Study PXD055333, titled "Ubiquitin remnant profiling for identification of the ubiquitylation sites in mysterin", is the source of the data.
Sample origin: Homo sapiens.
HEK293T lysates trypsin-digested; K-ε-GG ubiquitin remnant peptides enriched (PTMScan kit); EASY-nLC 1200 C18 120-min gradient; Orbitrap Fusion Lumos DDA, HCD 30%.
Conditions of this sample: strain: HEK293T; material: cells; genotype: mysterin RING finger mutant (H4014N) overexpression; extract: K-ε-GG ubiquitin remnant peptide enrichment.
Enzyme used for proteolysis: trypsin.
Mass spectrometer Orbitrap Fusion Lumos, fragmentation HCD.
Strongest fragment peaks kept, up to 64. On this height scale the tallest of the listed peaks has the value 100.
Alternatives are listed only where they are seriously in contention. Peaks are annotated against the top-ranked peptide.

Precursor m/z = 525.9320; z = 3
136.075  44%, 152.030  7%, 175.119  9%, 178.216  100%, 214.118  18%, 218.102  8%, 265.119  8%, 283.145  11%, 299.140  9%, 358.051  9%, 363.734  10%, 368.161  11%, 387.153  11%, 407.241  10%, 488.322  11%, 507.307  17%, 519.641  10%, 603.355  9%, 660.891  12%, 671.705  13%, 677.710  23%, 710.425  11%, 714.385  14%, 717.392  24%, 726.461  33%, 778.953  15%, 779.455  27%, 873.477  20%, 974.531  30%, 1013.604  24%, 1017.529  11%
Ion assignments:
488.322  y3
603.355  y4
717.392  y5
873.477  y7
974.531  y8
368.161  int GFY
136.075  imm(Y)
Interpretation: AGFYYTGVNDK(gg)VK
Posterior probability: 0.80
Runners-up: AGFYYTGVNDKVK(gg) - 0.05
Measured neutral mass: 1574.774 Da